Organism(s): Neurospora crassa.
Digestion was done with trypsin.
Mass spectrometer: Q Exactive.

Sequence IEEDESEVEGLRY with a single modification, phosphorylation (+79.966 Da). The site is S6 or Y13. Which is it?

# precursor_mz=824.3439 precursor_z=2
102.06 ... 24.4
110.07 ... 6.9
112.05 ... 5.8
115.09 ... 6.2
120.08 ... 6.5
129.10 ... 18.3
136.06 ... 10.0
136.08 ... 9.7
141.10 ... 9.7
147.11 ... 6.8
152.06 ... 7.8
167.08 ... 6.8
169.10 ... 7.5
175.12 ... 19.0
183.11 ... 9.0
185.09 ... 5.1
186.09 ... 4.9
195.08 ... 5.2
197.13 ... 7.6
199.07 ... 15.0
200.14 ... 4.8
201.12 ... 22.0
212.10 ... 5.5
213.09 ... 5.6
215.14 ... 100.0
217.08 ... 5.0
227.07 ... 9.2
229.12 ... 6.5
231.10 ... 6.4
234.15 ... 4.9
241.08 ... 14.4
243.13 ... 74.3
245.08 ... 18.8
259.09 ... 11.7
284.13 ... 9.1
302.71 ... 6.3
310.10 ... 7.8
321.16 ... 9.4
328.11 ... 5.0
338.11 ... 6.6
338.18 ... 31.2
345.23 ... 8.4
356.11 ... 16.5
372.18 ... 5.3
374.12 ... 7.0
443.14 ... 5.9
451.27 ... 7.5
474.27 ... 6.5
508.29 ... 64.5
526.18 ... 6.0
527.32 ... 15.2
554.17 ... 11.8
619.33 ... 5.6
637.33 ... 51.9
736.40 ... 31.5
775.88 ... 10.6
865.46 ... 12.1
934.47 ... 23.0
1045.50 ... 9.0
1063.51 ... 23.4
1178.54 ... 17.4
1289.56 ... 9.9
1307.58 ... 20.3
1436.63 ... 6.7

It is S6, and not Y13, that fits y4 at 508.29, y5 at 637.33 and y6 at 736.40. Modified at S6: IEEDES[Phospho]EVEGLRY.

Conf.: 0.99
Ion assignments: 338.18: y2, 451.27: y3, 508.29: y4, 637.33: y5, 736.40: y6, 243.13: b2, 372.18: b3, 321.16: y2-NH3, 619.33: y5-H2O, 934.47: y8-H3PO4, 1063.51: y9-H3PO4, 1178.54: y10-H3PO4, 1307.58: y11-H3PO4, 1436.63: y12-H3PO4, 215.14: a2, 201.12: internal EV-CO, 217.08: internal ED-CO, 227.07: internal ED-H2O, 229.12: internal EV, 231.10: internal EE-CO, 241.08: internal EE-H2O, 245.08: internal ED, 259.09: internal EE, 356.11: internal EED-H2O, 374.12: internal EED, 102.06: immonium E, 136.08: immonium Y